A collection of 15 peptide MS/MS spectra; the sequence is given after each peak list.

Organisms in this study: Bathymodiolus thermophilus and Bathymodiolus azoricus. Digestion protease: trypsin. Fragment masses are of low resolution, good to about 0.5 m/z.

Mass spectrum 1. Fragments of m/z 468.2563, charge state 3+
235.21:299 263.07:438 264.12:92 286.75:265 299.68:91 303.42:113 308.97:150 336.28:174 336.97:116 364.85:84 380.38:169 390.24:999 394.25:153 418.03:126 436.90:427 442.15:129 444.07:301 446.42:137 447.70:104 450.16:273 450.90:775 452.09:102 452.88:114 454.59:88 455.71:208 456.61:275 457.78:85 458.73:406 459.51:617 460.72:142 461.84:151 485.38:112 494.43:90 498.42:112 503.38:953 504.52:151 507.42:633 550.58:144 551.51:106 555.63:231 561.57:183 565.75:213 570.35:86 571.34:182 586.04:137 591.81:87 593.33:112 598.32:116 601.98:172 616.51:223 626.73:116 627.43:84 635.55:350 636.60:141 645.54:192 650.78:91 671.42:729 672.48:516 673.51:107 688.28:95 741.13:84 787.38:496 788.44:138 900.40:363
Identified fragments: {"390.24": "y3+", "394.25": "b7++", "444.07": "b4+", "450.90": "b8++", "503.38": "y4+", "504.52": "y4+ isotope", "507.42": "b9++", "601.98": "y10++", "616.51": "y5+", "645.54": "y11++", "688.28": "b6+", "787.38": "b7+", "788.44": "b7+ isotope", "900.40": "b8+"}
Proposed peptide: LSDKDEVLLSQR - 99%
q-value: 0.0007

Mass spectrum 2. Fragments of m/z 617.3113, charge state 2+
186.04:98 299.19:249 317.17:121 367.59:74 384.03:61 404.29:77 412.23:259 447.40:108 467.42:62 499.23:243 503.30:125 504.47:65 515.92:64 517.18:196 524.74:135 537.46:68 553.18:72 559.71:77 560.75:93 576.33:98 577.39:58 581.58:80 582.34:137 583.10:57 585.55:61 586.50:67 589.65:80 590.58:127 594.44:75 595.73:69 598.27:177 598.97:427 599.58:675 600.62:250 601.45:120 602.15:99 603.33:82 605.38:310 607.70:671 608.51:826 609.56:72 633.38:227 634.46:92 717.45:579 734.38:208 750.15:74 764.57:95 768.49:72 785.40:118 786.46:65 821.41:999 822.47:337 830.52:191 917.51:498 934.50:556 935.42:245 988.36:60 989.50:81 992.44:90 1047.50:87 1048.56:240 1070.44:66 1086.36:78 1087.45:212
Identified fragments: {"186.04": "b2+", "299.19": "b3-H2O+", "317.17": "b3+", "404.29": "b4+", "499.23": "b5-H2O+", "503.30": "y4+", "517.18": "b5+", "524.74": "y9++", "598.27": "b6-H2O+", "608.51": "precursor-H2O++", "717.45": "y6+", "830.52": "y7+", "917.51": "y8+", "988.36": "b9+", "1048.56": "y9+", "1070.44": "b10-NH3+", "1087.45": "b10+"}
Proposed peptide: NAMSIVDEQVK - 99%
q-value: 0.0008

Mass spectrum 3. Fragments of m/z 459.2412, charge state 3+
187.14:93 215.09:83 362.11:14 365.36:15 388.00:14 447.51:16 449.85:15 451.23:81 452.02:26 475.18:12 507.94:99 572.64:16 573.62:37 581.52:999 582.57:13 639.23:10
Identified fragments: {"187.14": "a2+", "215.09": "b2+", "451.23": "y8++", "507.94": "y9++", "581.52": "y10++"}
Proposed peptide: TLFLGDNGFVHR - 90%
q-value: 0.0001

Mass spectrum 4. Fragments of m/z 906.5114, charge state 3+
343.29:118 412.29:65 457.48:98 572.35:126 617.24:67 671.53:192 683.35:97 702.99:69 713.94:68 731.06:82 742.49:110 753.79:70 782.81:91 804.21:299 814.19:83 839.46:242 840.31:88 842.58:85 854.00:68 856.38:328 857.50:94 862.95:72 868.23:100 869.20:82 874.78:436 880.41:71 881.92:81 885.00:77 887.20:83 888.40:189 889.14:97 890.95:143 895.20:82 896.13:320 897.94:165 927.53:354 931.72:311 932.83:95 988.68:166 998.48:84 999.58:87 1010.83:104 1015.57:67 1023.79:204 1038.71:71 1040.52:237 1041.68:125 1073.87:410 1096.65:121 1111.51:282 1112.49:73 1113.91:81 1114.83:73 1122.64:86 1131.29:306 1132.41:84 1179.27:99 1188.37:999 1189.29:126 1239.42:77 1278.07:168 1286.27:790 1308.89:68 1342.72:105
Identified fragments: {"343.29": "y3+", "412.29": "b4+", "457.48": "y4+", "572.35": "y5+", "671.53": "y6+", "683.35": "b13++ or b20+++", "742.49": "y7+", "804.21": "b15++", "839.46": "b16++ or y8-NH3+", "854.00": "y17-H2O++", "856.38": "y8+", "857.50": "y8+ isotope", "862.95": "y17++", "880.41": "b8+", "887.20": "b17-H2O++", "896.13": "b17++", "927.53": "y9+", "931.72": "b18++", "988.68": "b19++", "1040.52": "y10+", "1041.68": "y10+ isotope", "1073.87": "b21++", "1111.51": "y11+", "1112.49": "y11+ isotope", "1131.29": "b22++", "1179.27": "b23-H2O++", "1188.37": "b23++", "1286.27": "b25++"}
Proposed peptide: ANLLDKKPLSVADLQALANAVDNPVK - 99%
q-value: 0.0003

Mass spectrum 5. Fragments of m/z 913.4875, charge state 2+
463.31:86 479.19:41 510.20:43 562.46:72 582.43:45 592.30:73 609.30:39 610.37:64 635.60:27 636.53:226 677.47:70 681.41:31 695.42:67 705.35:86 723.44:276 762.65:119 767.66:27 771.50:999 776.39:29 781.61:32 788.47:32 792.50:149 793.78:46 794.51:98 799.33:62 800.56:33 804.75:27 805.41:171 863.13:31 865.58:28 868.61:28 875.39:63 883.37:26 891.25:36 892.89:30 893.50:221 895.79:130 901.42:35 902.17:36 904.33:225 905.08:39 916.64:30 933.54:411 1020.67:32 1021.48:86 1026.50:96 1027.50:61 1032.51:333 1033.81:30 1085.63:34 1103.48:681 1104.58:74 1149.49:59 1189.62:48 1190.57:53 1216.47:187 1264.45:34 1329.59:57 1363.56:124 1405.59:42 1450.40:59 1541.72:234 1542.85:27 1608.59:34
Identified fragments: {"463.31": "y5+", "479.19": "b6-H2O+", "562.46": "y6+", "582.43": "a7+", "592.30": "b7-H2O+", "610.37": "b7+", "677.47": "y7+", "695.42": "a8+", "705.35": "b8-H2O+", "723.44": "b8+", "762.65": "y15-H2O++", "771.50": "y15++", "776.39": "b9-H2O+", "788.47": "y8-NH3+", "794.51": "b9+", "805.41": "y8+", "865.58": "a10+", "875.39": "b10-H2O+", "893.50": "b10+", "904.33": "precursor-H2O++", "933.54": "y9+", "1021.48": "b11+", "1032.51": "y10+", "1085.63": "y11-H2O+", "1103.48": "y11+", "1104.58": "y11+ isotope", "1149.49": "b12+", "1216.47": "y12+", "1264.45": "b13+", "1329.59": "y13+", "1363.56": "b14+", "1541.72": "y15+", "1542.85": "y15+ isotope"}
Proposed peptide: GGGIPDLIAVQQDVSGTAK - 99%
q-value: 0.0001

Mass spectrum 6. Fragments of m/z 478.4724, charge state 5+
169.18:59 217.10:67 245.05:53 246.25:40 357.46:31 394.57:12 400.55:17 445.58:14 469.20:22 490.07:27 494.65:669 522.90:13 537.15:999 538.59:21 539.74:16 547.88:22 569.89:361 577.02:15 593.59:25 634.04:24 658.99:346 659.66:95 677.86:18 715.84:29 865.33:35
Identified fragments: {"217.10": "a2+", "245.05": "b2+", "547.88": "y14+++", "658.99": "y17+++"}
Proposed peptide: IMGIPVHISIEEIKKPELDAR - 90%
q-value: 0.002

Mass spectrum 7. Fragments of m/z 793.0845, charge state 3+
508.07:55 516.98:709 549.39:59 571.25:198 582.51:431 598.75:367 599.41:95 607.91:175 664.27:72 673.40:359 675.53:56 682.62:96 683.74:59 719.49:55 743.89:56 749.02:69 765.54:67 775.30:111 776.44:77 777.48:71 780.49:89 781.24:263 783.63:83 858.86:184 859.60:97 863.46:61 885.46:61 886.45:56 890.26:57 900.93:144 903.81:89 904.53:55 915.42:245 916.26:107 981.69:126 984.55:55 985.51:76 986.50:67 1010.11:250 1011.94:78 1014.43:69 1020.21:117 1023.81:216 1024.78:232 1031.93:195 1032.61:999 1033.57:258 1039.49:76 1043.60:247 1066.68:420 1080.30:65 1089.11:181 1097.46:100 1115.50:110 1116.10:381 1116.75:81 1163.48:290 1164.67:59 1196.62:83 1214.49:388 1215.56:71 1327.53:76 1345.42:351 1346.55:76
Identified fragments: {"516.98": "y9++", "571.25": "b6+", "582.51": "y10++", "598.75": "b12-H2O++", "607.91": "b12++", "664.27": "b13-H2O++", "673.40": "b13++", "675.53": "y12++", "719.49": "y6+", "781.24": "b8-NH3+ or y14-H2O++", "903.81": "y16++ or b17++", "1010.11": "b19++", "1014.43": "y9-H2O+", "1032.61": "y9+", "1033.57": "y9+ isotope", "1039.49": "y19++", "1066.68": "b20++", "1089.11": "y20++", "1097.46": "b11-H2O+", "1115.50": "b11+", "1116.10": "b21++", "1163.48": "y10+", "1164.67": "y10+ isotope", "1214.49": "b12+", "1215.56": "b12+ isotope", "1327.53": "b13-H2O+", "1345.42": "b13+", "1346.55": "b13+ isotope"}
Proposed peptide: SIVDGVNLTESVMPESFNVLVK - 90%
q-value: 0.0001

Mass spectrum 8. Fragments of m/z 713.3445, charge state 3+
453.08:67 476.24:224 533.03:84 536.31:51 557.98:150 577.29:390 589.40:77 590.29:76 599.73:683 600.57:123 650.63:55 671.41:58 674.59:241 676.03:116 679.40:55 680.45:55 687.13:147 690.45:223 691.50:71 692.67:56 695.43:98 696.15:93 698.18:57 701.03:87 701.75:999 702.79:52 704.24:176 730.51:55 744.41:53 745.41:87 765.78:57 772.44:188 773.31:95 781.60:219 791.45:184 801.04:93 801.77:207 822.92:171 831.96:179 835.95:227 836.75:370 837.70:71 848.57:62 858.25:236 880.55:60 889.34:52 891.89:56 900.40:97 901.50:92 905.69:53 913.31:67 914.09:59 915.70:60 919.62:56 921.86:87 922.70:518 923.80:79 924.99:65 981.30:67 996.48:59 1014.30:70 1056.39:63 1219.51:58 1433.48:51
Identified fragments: {"476.24": "y4+", "533.03": "y9-H2O++", "536.31": "b4+", "577.29": "y5+", "599.73": "y10++", "674.59": "b10++", "690.45": "y6+", "691.50": "y6+ isotope", "772.44": "b12-H2O++", "781.60": "b12++", "791.45": "y7+", "801.77": "y13++", "822.92": "b13-H2O++", "831.96": "b13++", "858.25": "y14++", "919.62": "y8+", "1056.39": "b8+", "1219.51": "b9+"}
Proposed peptide: KFFINYQDYQTLTDADR - 99%
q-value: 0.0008

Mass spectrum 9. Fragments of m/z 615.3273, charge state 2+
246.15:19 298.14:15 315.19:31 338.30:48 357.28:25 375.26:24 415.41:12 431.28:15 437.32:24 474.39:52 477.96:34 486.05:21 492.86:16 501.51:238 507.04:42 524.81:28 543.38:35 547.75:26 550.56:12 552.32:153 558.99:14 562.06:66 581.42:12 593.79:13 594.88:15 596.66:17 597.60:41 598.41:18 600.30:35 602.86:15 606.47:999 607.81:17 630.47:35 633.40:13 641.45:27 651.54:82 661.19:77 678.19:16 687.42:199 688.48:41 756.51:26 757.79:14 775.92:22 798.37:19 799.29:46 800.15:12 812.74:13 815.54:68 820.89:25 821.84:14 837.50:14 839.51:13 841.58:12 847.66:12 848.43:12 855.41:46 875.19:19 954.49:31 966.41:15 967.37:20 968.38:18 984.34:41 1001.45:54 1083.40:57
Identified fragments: {"357.28": "y3-H2O+", "375.26": "y3+", "474.39": "y4+", "501.51": "y9++", "543.38": "b4+", "600.30": "b5+", "606.47": "precursor-H2O++", "630.47": "y6+", "687.42": "y7+", "688.48": "y7+ isotope", "756.51": "b7+", "815.54": "y8+", "855.41": "b8+", "967.37": "b9-NH3+", "1001.45": "y9+", "1083.40": "b10+"}
Proposed peptide: IDWQGGVVEVK - 99%
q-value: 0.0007

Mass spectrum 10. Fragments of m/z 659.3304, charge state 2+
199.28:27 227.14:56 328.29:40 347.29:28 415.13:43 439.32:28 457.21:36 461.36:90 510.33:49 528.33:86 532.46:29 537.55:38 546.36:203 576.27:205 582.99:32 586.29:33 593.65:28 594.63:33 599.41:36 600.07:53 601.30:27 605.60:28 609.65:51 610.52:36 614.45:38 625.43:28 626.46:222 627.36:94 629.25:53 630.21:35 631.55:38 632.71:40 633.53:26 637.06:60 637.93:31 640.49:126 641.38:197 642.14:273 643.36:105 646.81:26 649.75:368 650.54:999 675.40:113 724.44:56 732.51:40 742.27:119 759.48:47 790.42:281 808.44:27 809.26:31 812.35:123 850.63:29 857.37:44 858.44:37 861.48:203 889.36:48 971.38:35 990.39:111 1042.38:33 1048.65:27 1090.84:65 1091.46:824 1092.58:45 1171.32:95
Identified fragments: {"199.28": "a2+", "227.14": "b2+", "328.29": "b3+", "347.29": "y3+", "439.32": "b4-H2O+", "457.21": "b4+", "461.36": "y4+", "510.33": "b5-H2O+", "528.33": "b5+", "546.36": "y10++", "576.27": "y5+", "625.43": "b6-H2O+", "643.36": "b6+", "650.54": "precursor-H2O++", "675.40": "y6+", "724.44": "b7-H2O+", "742.27": "b7+", "790.42": "y7+", "857.37": "b8+", "861.48": "y8+", "971.38": "b9+", "990.39": "y9+", "1042.38": "b10+", "1091.46": "y10+", "1092.58": "y10+ isotope"}
Proposed peptide: IITEADVDNAEK - 99%
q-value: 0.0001

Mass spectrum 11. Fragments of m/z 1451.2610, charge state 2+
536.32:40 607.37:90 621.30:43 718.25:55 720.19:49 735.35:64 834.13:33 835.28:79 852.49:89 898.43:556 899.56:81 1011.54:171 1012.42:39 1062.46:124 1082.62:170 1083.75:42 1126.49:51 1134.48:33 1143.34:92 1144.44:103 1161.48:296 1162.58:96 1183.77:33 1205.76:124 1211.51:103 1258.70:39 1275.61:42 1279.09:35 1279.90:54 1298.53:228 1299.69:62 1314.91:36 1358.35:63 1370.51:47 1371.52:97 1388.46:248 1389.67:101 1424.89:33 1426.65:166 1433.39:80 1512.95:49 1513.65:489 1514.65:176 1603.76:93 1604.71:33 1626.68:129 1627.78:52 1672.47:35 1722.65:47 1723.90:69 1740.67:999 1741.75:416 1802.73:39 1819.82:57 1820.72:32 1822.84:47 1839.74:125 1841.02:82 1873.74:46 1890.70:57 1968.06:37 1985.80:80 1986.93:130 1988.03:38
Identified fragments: {"536.32": "y4+", "607.37": "y5+", "621.30": "b6-H2O+", "718.25": "y6-NH3+", "720.19": "b7-H2O+", "735.35": "y6+", "834.13": "b8-H2O+", "835.28": "b8-NH3+", "852.49": "b8+", "898.43": "y7+", "899.56": "y7+ isotope", "1011.54": "y8+", "1012.42": "y8+ isotope", "1062.46": "b10+", "1082.62": "y9+ or y19++", "1143.34": "b11-H2O+", "1144.44": "b11-NH3+", "1161.48": "b11+", "1162.58": "b11+ isotope", "1205.76": "y21++", "1211.51": "y10+", "1258.70": "b12-NH3+", "1275.61": "b12+", "1279.09": "y22++", "1298.53": "y11+", "1299.69": "y11+ isotope", "1314.91": "y23++", "1358.35": "y24++", "1370.51": "b13-H2O+", "1371.52": "b13-NH3+", "1388.46": "b13+", "1426.65": "y12+", "1513.65": "y13+", "1514.65": "y13+ isotope", "1603.76": "b15+", "1604.71": "b15+ isotope", "1626.68": "y14+", "1627.78": "y14+ isotope", "1722.65": "y15-H2O+", "1723.90": "y15-NH3+", "1740.67": "y15+", "1741.75": "y15+ isotope", "1802.73": "b17-NH3+", "1819.82": "b17+", "1820.72": "b17+ isotope", "1822.84": "y16-NH3+", "1839.74": "y16+", "1873.74": "b18-NH3+", "1890.70": "b18+", "1985.80": "b19-H2O+", "1986.93": "b19-NH3+", "1988.03": "b19-NH3+ isotope"}
Proposed peptide: VSSAFFVNPLVNLSQSEAIYQAFIEK - 99%
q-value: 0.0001

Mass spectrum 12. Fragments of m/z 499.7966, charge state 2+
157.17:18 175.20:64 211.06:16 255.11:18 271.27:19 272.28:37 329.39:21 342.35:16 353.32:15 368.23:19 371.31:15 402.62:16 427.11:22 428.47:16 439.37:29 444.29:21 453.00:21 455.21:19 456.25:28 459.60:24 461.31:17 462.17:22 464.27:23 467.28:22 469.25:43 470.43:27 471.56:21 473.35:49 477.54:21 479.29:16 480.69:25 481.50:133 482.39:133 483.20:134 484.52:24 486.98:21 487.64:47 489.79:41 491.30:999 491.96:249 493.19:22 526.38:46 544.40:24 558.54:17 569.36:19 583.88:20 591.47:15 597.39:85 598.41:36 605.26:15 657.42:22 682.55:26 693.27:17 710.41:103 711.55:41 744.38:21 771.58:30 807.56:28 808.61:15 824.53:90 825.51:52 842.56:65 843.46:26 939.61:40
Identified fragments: {"175.20": "y1+", "272.28": "y2-NH3+", "329.39": "y6++", "456.25": "y4-NH3+", "473.35": "y4+", "526.38": "b5+", "544.40": "y5+", "597.39": "b6+", "598.41": "b6+ isotope", "657.42": "y6+", "710.41": "b7+", "711.55": "b7+ isotope", "771.58": "y7+", "807.56": "b8-NH3+", "808.61": "b8-NH3+ isotope", "824.53": "b8+", "842.56": "y8+", "843.46": "y8+ isotope"}
Proposed peptide: RANIAAINR - 99%
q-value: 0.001

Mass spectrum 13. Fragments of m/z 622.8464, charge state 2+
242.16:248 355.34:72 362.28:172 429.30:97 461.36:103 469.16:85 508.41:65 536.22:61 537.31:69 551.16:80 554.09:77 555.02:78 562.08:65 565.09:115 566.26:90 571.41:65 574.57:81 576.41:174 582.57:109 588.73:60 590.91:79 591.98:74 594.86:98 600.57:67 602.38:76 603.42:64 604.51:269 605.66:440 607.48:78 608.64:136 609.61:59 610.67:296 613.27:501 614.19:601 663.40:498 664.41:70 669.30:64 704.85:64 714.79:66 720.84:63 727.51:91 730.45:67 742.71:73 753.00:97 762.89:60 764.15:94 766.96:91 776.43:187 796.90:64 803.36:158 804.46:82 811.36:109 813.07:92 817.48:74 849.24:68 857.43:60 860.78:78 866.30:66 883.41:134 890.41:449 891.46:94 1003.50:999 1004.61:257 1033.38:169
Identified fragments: {"242.16": "b2+", "355.34": "b3+", "362.28": "y3+", "461.36": "y4+", "469.16": "b4+", "576.41": "y5+", "582.57": "b5+", "614.19": "precursor-H2O++", "663.40": "y6+", "664.41": "y6+ isotope", "669.30": "b6+", "776.43": "y7+", "883.41": "b8+", "890.41": "y8+", "891.46": "y8+ isotope", "1003.50": "y9+", "1004.61": "y9+ isotope"}
Proposed peptide: LQLNLSDVTNK - 99%
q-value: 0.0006

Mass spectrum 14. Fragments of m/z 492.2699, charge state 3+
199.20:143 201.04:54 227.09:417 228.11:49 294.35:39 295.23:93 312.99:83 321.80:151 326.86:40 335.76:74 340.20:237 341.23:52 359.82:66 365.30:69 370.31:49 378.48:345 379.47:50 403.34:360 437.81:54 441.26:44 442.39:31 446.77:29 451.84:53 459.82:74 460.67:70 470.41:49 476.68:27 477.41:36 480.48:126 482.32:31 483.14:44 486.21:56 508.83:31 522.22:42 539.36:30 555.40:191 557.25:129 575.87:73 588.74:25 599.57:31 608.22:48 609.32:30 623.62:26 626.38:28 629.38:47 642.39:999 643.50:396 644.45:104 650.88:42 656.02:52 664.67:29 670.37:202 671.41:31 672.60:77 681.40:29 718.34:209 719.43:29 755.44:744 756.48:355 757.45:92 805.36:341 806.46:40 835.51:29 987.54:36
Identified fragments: {"335.76": "b6++", "340.20": "b3-NH3+", "403.34": "y6++", "441.26": "y3+", "459.82": "y7++", "470.41": "b4+", "539.36": "b5-H2O+", "555.40": "y4+", "557.25": "b5+", "670.37": "b6+", "671.41": "b6+ isotope", "681.40": "y11++", "718.34": "y5+", "719.43": "y5+ isotope", "805.36": "y6+", "806.46": "y6+ isotope"}
Proposed peptide: IKDISLSYNFFK - 99%
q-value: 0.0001

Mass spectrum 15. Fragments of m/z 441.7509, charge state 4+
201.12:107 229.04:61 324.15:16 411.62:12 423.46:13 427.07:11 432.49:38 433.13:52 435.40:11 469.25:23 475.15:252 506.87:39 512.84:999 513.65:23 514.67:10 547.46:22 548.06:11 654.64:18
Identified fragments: {"201.12": "a2+", "229.04": "b2+", "475.15": "y12+++", "512.84": "y13+++", "547.46": "y9++"}
Proposed peptide: DLLDTISDKDKIIFK - 90%
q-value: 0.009